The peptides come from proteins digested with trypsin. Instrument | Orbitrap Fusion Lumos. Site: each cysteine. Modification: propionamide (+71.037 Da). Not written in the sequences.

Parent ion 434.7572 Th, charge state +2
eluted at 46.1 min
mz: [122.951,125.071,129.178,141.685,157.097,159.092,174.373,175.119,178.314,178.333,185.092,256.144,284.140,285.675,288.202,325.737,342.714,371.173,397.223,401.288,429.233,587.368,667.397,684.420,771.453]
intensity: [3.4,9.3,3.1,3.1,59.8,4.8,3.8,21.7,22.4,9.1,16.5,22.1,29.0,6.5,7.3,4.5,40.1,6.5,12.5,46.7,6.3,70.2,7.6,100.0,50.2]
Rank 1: PSPWIIR
ID confidence: confident, 99%
Also possible: none
Molecular formula: C42H65N11O9; Share of listed intensity explained: 89%; Bonds covered: 6 of 6; Order taken from the database: none
Peak identities:
684.420,y5
587.368,y4
157.097,a2
771.453,y6
401.288,y3
342.714,y5²⁺
284.140,int. PW
256.144,int. PW-CO
175.119,y1
185.092,b2
397.223,int. PWI
667.397,y5-NH3
288.202,y2
371.173,int. SPW
285.675,y4-NH3²⁺
159.092,W immonium